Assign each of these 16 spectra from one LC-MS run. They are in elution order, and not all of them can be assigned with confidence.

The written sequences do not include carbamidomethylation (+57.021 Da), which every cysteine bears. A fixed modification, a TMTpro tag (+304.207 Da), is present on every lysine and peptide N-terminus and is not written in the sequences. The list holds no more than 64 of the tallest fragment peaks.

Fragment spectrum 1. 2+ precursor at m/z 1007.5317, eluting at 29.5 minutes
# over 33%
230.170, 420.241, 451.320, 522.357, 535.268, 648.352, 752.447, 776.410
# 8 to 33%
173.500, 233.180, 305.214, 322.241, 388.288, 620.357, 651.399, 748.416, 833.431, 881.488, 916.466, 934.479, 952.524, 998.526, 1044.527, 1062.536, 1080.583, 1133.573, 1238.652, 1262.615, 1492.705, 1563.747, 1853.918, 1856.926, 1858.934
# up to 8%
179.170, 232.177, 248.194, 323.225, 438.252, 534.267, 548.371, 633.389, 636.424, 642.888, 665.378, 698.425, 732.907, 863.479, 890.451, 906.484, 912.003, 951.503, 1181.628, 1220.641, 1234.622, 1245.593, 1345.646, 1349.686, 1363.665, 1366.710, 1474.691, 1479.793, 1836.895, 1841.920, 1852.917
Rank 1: DDLQGTQAETEAK [99%]
Marked peaks:
- 535.268: b2
- 451.320: y1
- 776.410: b4
- 522.357: y2
- 420.241: b1
- 648.352: b3
- 752.447: y4
- 305.214: whole tag
- 1062.536: b7
- 881.488: y5
- 1238.652: y9
- 952.524: y6
- 1133.573: b8
- 833.431: b5
- 651.399: y3
- 1262.615: b9
- 748.416: a4
- 934.479: b6
- 916.466: b6-H2O
- 1080.583: y7
- 1044.527: b7-H2O
- 1492.705: b11
- 998.526: prec-H2O²⁺
- 620.357: a3
- 1563.747: b12
- 1181.628: y8
- 1363.665: b10
- 863.479: y5-H2O
- 906.484: a6
- 1349.686: y10-NH3
- 633.389: y3-H2O
- 1366.710: y10
- 1234.622: a9
- 1474.691: b11-H2O
- 1479.793: y11
- 1220.641: y9-H2O
- 1345.646: b10-H2O
- 1245.593: b9-NH3

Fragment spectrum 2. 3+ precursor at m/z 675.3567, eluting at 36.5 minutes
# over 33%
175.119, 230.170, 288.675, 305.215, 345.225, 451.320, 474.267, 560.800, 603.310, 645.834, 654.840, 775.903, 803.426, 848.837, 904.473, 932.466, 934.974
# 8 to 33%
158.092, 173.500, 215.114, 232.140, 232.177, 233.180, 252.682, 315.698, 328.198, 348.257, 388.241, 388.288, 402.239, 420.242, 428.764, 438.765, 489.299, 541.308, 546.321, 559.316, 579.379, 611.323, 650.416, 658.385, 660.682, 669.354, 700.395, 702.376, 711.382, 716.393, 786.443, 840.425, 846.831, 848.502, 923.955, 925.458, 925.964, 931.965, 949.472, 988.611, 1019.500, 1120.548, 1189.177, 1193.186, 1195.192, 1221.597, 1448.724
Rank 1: RDVQTTDTSIEELGR [95%]
Marked peaks:
- 560.800: b7²⁺
- 904.473: y8
- 175.119: y1
- 345.225: y3
- 654.840: b9²⁺
- 288.675: b2²⁺
- 474.267: y4
- 305.215: whole tag
- 775.903: b11²⁺
- 803.426: y7
- 603.310: y5
- 645.834: b9-H2O²⁺
- 158.092: y1-NH3
- 559.316: b2-NH3
- 840.425: b12²⁺
- 1019.500: y9
- 658.385: b3-NH3
- 611.323: b8²⁺
- 232.140: y2
- 215.114: y2-NH3
- 1221.597: y11
- 1120.548: y10
- 716.393: y6
- 669.354: prec-H2O³⁺
- 786.443: b4-NH3
- 402.239: b4²⁺
- 328.198: y3-NH3
- 711.382: b10²⁺
- 1448.724: y13
- 702.376: b10-H2O²⁺

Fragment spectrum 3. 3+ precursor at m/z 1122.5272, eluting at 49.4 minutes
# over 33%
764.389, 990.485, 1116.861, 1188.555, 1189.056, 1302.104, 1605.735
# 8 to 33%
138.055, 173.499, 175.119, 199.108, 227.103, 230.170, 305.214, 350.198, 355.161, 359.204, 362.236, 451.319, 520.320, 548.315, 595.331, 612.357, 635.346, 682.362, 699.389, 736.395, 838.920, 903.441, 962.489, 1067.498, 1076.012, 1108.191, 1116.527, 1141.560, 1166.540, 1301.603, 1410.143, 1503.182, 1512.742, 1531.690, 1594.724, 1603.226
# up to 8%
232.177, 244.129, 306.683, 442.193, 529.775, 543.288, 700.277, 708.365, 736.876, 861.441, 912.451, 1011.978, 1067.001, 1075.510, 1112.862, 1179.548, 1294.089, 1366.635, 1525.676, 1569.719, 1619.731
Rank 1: GWSEPEPEQSEEFGGGTVTQTESPRPSR [99%]
Marked peaks:
- 764.389: b4
- 1189.056: y22²⁺ isotope
- 990.485: b6
- 1188.555: y22²⁺
- 1116.861: prec-NH3³⁺
- 1301.603: y24²⁺
- 359.204: y3
- 350.198: y6²⁺
- 362.236: b1
- 355.161: int(PEQ)
- 227.103: int(EP)
- 548.315: b2
- 838.920: y16²⁺
- 635.346: b3
- 305.214: whole tag
- 175.119: y1
- 903.441: y17²⁺
- 682.362: y6-NH3
- 199.108: int(EP-CO)
- 736.395: a4
- 520.320: a2
- 1067.498: y20-NH3²⁺ isotope
- 962.489: a6
- 595.331: y5-NH3
- 699.389: y6
- 1512.742: y15-NH3
- 612.357: y5
- 1141.560: y10-NH3
- 1116.527: prec-H2O³⁺
- 1076.012: y20²⁺ isotope
- 700.277: int(PEQSEE)
- 861.441: b5
- 442.193: int(PEQS)
- 1067.001: y20-NH3²⁺
- 708.365: y13²⁺
- 736.876: y14²⁺
- 912.451: y8-NH3
- 306.683: y5²⁺
- 1179.548: y22-H2O²⁺
- 1075.510: y20²⁺

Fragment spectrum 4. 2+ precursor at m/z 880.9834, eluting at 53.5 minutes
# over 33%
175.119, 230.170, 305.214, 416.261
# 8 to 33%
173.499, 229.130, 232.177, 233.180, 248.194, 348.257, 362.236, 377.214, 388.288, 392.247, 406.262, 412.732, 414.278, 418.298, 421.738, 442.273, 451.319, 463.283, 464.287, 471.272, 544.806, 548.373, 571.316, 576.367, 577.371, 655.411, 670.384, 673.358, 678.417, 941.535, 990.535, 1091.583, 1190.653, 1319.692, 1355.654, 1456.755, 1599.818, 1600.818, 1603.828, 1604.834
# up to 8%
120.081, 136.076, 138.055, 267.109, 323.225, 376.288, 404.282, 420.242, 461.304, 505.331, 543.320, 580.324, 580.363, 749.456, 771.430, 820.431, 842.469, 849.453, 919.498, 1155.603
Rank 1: HEVTAVFAADAVAR [99%]
Marked peaks:
- 416.261: y4
- 305.214: whole tag
- 175.119: y1
- 442.273: b1
- 1319.692: y13
- 571.316: b2
- 414.278: a1
- 673.358: y7
- 1091.583: y11
- 1190.653: y12
- 941.535: b6
- 670.384: b3
- 544.806: b7²⁺
- 990.535: y10
- 229.130: y2-NH3
- 771.430: b4
- 543.320: a2
- 919.498: y9
- 580.324: b8²⁺
- 842.469: b5
- 120.081: Imm-F
- 820.431: y8

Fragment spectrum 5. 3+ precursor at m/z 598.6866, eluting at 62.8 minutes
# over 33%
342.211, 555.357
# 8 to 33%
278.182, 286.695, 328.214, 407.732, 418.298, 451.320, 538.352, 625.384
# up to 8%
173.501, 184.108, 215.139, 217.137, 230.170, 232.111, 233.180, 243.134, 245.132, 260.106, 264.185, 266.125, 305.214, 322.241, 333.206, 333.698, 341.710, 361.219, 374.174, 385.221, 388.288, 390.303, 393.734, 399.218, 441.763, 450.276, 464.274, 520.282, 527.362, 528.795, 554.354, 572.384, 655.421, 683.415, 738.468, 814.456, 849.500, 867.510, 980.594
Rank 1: LHQMIELSSK [99%]
Marked peaks:
- 342.211: b3²⁺
- 555.357: b2
- 418.298: b1
- 407.732: b4²⁺
- 625.384: y3
- 538.352: y2
- 278.182: b2²⁺
- 451.320: y1
- 738.468: y4
- 305.214: whole tag
- 867.510: y5
- 683.415: b3
- 390.303: a1
- 527.362: a2
- 464.274: b5²⁺
- 528.795: b6²⁺
- 217.137: int(MI-CO)
- 215.139: int(IE-CO)
- 243.134: int(IE)
- 266.125: int(HQ)
- 814.456: b4
- 849.500: y5-H2O
- 260.106: int(QM)
- 232.111: int(QM-CO)
- 333.206: b3-H2O²⁺
- 980.594: y6
- 399.218: b4-NH3²⁺
- 655.421: a3
- 520.282: b6-NH3²⁺
- 245.132: int(MI)
- 374.174: int(MIE)
- 333.698: b3-NH3²⁺

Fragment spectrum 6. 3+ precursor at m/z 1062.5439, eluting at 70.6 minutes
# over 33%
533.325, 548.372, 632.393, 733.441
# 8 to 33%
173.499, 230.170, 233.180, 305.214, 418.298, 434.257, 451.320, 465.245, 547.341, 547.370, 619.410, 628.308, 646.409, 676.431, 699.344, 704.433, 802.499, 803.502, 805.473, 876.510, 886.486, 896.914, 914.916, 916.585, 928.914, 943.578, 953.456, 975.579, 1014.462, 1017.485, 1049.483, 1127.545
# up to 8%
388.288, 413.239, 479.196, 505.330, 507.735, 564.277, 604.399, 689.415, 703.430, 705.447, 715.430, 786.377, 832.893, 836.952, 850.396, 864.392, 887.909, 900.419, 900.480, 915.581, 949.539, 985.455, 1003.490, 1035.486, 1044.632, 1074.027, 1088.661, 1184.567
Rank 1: CYASNNLGTAM[Oxidation]SHEIQLVAEGAPK [99%]
Marked peaks:
- 548.372: y2
- 876.510: y6
- 676.431: y4
- 928.914: b14²⁺
- 451.320: y1
- 305.214: whole tag
- 975.579: y7
- 805.473: y5
- 1127.545: b7
- 465.245: b1
- 699.344: b3
- 1049.483: b16²⁺
- 1014.462: b6
- 619.410: y3
- 628.308: b2
- 413.239: int(LVAE)
- 985.455: b15²⁺
- 864.392: b13²⁺
- 786.377: b4
- 1088.661: y8
- 900.419: b5
- 1184.567: b8

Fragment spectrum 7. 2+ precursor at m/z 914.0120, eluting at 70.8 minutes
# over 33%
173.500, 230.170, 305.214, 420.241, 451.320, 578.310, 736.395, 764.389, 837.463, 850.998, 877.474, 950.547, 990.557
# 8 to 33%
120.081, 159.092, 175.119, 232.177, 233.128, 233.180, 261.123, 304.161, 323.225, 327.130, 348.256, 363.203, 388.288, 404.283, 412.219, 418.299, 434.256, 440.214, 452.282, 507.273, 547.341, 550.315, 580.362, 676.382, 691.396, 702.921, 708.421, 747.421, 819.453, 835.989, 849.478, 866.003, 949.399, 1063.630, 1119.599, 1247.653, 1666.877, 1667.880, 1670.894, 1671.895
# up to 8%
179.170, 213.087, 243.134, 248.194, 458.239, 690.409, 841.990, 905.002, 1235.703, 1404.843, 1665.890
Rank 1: DSAWILEQEK [99%]
Marked peaks:
- 451.320: y1
- 764.389: b4
- 877.474: b5
- 578.310: b3
- 305.214: whole tag
- 420.241: b1
- 950.547: y5
- 990.557: b6
- 837.463: y4
- 736.395: a4
- 580.362: y2
- 708.421: y3
- 1119.599: b7
- 1063.630: y6
- 849.478: a5
- 550.315: a3
- 507.273: b2
- 691.396: y3-NH3
- 819.453: y4-H2O
- 1247.653: b8
- 159.092: Imm-W
- 690.409: y3-H2O
- 905.002: prec-H2O²⁺
- 458.239: int(SAWI)
- 243.134: int(LE)

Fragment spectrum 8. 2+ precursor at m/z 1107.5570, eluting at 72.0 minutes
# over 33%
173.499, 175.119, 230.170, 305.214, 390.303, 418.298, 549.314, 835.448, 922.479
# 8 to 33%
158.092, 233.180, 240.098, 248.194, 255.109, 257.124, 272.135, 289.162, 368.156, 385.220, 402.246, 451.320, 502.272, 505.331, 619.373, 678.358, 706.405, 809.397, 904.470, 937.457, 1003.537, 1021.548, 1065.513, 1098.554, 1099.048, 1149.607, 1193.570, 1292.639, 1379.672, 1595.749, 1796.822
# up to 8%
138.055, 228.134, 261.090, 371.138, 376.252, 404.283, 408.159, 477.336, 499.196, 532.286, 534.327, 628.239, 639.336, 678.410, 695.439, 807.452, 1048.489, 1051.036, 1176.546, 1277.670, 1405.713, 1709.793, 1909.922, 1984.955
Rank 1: LSNSESVQQQMEFLNR [99%]
Marked peaks:
- 418.298: b1
- 305.214: whole tag
- 390.303: a1
- 549.314: y4
- 175.119: y1
- 835.448: b5
- 922.479: b6
- 1099.048: prec-NH3²⁺
- 1379.672: y11
- 1021.548: b7
- 619.373: b3
- 505.331: b2
- 1796.822: y15
- 1193.570: y9
- 272.135: y2-NH3
- 937.457: y7
- 706.405: b4
- 1149.607: b8
- 809.397: y6
- 1065.513: y8
- 678.358: y5
- 289.162: y2
- 1292.639: y10
- 1595.749: y13
- 402.246: y3
- 257.124: int(QQ)
- 1003.537: b7-H2O
- 1098.554: prec-H2O²⁺
- 158.092: y1-NH3
- 904.470: b6-H2O
- 385.220: y3-NH3
- 1048.489: y8-NH3
- 261.090: int(ME)
- 477.336: a2
- 807.452: a5
- 1176.546: y9-NH3
- 228.134: int(VQ)
- 678.410: a4
- 408.159: int(MEF)
- 532.286: y4-NH3
- 1405.713: b10
- 1709.793: y14
- 1277.670: b9

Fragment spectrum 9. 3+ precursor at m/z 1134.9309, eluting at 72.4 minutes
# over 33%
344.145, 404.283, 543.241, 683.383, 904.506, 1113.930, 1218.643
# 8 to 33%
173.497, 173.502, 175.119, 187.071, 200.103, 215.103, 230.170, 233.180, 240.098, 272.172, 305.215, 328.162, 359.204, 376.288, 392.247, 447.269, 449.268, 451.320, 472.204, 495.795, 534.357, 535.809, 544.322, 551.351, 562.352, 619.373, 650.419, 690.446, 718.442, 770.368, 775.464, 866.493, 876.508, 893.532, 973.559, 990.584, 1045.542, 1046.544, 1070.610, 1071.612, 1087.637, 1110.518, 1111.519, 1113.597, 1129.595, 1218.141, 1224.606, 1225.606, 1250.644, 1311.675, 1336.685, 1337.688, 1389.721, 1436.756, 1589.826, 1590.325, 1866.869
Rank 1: SGLGVGEPGPLGGSGAGESQM[Oxidation]GLPPPPASLRPR [90%]
Marked peaks:
- 904.506: b7
- 718.442: b5
- 544.322: y10²⁺
- 305.215: whole tag
- 1071.612: y10-NH3 isotope
- 1087.637: y10
- 619.373: b4
- 1070.610: y10-NH3
- 495.795: y9²⁺
- 562.352: b3
- 392.247: b1
- 272.172: y2
- 876.508: y8-NH3
- 447.269: y8²⁺
- 775.464: b6
- 175.119: y1
- 990.584: y9
- 535.809: y10-NH3²⁺
- 534.357: a3
- 449.268: b2
- 690.446: a5
- 893.532: y8
- 1113.597: prec-CH4SO³⁺
- 973.559: y9-NH3

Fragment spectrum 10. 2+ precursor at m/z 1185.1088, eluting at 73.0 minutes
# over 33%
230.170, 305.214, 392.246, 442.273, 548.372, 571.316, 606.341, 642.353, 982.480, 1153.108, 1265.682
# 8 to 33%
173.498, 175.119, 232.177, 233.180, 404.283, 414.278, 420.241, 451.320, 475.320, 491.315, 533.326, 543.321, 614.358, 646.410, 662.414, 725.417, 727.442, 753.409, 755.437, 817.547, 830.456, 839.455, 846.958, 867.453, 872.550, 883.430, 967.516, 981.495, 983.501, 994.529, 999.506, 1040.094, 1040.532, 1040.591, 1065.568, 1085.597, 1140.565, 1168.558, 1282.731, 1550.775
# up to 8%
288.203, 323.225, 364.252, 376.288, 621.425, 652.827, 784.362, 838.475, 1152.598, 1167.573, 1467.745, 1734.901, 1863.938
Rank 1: HEALM[Oxidation]SDLSAYGSSIQALR [99%]
Marked peaks:
- 1153.108: prec-CH4SO²⁺
- 442.273: b1
- 305.214: whole tag
- 642.353: b3
- 1265.682: y12
- 571.316: b2
- 755.437: b4
- 175.119: y1
- 414.278: a1
- 1040.532: b7-CH4SO
- 994.529: y9
- 614.358: a3
- 1550.775: y15-CH4SO
- 727.442: a4
- 1065.568: y10
- 543.321: a2
- 1152.598: y11
- 1734.901: y17-CH4SO
- 288.203: y2
- 838.475: b5-CH4SO
- 1863.938: y18-CH4SO
- 1467.745: y14
- 652.827: b9²⁺

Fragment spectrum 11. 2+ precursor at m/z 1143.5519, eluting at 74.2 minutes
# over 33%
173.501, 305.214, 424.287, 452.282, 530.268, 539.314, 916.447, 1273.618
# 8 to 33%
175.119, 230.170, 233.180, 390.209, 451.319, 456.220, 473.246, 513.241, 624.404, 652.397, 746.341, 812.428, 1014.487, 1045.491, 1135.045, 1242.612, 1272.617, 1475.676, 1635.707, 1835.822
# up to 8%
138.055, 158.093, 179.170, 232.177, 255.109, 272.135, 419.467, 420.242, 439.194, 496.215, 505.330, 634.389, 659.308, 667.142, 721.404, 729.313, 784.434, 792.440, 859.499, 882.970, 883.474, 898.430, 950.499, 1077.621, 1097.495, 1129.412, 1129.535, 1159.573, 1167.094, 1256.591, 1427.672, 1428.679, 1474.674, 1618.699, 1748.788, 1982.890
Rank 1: FSLCSDNLEGISEGPSNR [99%]
Marked peaks:
- 530.268: y5
- 452.282: b1
- 539.314: b2
- 305.214: whole tag
- 424.287: a1
- 916.447: y9
- 175.119: y1
- 1272.617: y12
- 746.341: y7
- 652.397: b3
- 1014.487: b6
- 513.241: y5-NH3
- 1135.045: prec-NH3²⁺
- 624.404: a3
- 473.246: y4
- 1475.676: y14 isotope
- 1045.491: y10
- 812.428: b4
- 456.220: y4-NH3
- 158.093: y1-NH3
- 1428.679: b10 isotope
- 272.135: y2-NH3
- 1474.674: y14
- 634.389: b3-H2O
- 898.430: y9-H2O
- 784.434: a4
- 1427.672: b10
- 729.313: y7-NH3
- 659.308: y6

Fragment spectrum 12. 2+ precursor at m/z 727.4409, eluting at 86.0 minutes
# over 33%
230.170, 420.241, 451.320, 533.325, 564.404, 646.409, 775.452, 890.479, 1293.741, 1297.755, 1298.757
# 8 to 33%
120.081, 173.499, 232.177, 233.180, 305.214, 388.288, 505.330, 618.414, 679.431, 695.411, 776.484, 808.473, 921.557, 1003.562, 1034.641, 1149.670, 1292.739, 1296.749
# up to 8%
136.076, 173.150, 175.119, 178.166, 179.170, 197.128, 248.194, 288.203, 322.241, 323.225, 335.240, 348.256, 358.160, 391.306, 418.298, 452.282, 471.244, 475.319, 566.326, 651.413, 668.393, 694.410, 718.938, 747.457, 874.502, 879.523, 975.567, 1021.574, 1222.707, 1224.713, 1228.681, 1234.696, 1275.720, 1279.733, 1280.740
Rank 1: DLLEDLK [80%] or DLIEDLK [20%]
Mass alone cannot separate the I and L versions.
Marked peaks for the first candidate:
- 890.479: b5
- 420.241: b1
- 564.404: y2
- 451.320: y1
- 533.325: b2
- 646.409: b3
- 775.452: b4
- 305.214: whole tag
- 1003.562: b6
- 1034.641: y6
- 679.431: y3
- 808.473: y4
- 505.330: a2
- 921.557: y5
- 618.414: a3
- 747.457: a4
- 471.244: int(LLED)
- 358.160: int(LED)
- 975.567: a6

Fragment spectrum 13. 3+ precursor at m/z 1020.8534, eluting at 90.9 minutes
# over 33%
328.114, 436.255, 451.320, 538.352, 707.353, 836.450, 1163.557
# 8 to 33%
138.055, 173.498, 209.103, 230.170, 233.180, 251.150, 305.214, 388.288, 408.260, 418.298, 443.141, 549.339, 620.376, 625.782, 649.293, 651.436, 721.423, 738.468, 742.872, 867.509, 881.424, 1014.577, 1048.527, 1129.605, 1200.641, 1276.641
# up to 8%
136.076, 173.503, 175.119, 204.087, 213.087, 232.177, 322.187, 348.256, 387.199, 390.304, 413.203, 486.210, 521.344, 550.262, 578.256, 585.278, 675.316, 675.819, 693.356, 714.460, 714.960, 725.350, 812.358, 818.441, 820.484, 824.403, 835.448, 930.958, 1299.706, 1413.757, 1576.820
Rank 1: MIATDPDDIHAYNVADFESLSK [99%]
Marked peaks:
- 836.450: b5
- 1163.557: b8
- 451.320: y1
- 436.255: b1
- 538.352: y2
- 707.353: b10²⁺
- 328.114: int(DPD)
- 742.872: b11²⁺
- 305.214: whole tag
- 549.339: b2
- 1276.641: b9
- 620.376: b3
- 738.468: y4
- 1200.641: y8
- 209.103: int(HA)
- 721.423: b4
- 881.424: b13²⁺
- 1014.577: y6
- 651.436: y3
- 1129.605: y7
- 649.293: int(PDDIHA)
- 867.509: y5
- 408.260: a1
- 443.141: int(DPDD)
- 1048.527: b7
- 251.150: int(IH)
- 824.403: b12²⁺
- 578.256: int(PDDIH)
- 322.187: int(IHA)
- 521.344: a2
- 930.958: b14²⁺
- 486.210: int(HAYN)
- 1299.706: y9
- 213.087: int(DP)
- 818.441: b5-H2O
- 136.076: Imm-Y
- 1576.820: y11
- 1413.757: y10

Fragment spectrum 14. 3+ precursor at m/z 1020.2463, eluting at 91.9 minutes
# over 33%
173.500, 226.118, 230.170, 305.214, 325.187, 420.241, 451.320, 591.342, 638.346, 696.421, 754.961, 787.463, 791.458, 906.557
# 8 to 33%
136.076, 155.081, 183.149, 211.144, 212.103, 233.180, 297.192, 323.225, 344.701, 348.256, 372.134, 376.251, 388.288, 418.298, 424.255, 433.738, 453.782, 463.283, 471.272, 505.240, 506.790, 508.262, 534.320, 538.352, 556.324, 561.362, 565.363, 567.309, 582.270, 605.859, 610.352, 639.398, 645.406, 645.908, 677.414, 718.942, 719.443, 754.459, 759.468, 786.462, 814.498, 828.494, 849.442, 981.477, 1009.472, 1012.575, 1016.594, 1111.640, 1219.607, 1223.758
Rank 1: DFAPNCPLYVQILKPENK [99%]
Marked peaks:
- 791.458: y4
- 451.320: y1
- 638.346: b3
- 305.214: whole tag
- 420.241: b1
- 1009.472: b6
- 567.309: b2
- 565.363: y2
- 849.442: b5
- 610.352: a3
- 136.076: Imm-Y
- 372.134: int(PNC)
- 1223.758: y5
- 981.477: a6
- 1219.607: b8
- 582.270: int(PNCPL)

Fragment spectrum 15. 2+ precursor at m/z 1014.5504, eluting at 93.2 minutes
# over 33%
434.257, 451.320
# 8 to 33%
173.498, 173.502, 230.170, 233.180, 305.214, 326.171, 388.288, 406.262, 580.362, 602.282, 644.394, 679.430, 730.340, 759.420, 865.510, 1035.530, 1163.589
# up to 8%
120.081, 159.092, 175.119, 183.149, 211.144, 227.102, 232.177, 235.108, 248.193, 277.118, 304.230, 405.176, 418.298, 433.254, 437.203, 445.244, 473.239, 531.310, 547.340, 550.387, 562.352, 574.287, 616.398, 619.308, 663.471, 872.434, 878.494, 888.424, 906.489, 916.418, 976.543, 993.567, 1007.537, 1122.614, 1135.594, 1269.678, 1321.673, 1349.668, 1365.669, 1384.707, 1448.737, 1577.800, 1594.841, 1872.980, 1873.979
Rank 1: EPLDFEQWVEK [99%]
Marked peaks:
- 434.257: b1
- 451.320: y1
- 759.420: b4
- 580.362: y2
- 406.262: a1
- 305.214: whole tag
- 679.430: y3
- 865.510: y4
- 1163.589: b7
- 326.171: int(PLD)
- 1035.530: b6
- 644.394: b3
- 730.340: int(PLDFEQ)
- 602.282: int(PLDFE)
- 1269.678: y7
- 906.489: b5
- 159.092: Imm-W
- 1594.841: y10
- 616.398: a3
- 993.567: y5
- 531.310: b2
- 1349.668: b8
- 120.081: Imm-F
- 473.239: int(PLDF)
- 405.176: int(FEQ)
- 1321.673: a8
- 183.149: int(PL-CO)
- 1122.614: y6
- 562.352: y2-H2O
- 1135.594: a7
- 211.144: int(PL)
- 1384.707: y8
- 277.118: int(FE)
- 976.543: y5-NH3
- 1448.737: b9
- 1007.537: a6
- 878.494: a5

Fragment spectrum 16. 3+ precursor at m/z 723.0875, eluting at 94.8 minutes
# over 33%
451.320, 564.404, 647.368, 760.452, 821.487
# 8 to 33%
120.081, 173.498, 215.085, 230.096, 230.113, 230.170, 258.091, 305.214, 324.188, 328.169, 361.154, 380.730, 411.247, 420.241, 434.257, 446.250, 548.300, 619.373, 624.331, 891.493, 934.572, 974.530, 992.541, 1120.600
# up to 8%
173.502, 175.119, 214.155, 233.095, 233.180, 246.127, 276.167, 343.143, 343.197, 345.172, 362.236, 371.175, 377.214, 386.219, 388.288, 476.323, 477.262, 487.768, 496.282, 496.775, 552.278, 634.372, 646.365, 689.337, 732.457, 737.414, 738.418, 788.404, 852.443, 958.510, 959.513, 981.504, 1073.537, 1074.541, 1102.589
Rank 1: ENVIMTQILPCIK [99%]
Marked peaks:
- 647.368: b3
- 760.452: b4
- 821.487: y4
- 451.320: y1
- 564.404: y2
- 548.300: b2
- 891.493: b5
- 258.091: int(PC)
- 411.247: y4²⁺
- 230.113: int(TQ)
- 974.530: b6-H2O
- 619.373: a3
- 434.257: b1
- 215.085: int(MT-H2O)
- 1120.600: b7
- 305.214: whole tag
- 992.541: b6
- 230.096: int(PC-CO)
- 934.572: y5
- 361.154: int(MTQ)
- 233.095: int(MT)
- 343.143: int(MTQ-H2O)
- 732.457: a4
- 371.175: int(LPC)
- 343.197: int(TQI)
- 1102.589: b7-H2O

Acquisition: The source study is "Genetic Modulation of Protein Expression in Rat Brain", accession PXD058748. The sample derives from Rattus norvegicus. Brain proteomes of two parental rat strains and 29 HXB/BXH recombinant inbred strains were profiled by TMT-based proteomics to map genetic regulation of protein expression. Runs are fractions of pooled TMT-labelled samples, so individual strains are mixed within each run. Proteolytic enzyme: trypsin. Precursors were fragmented using HCD; instrument: Orbitrap Fusion.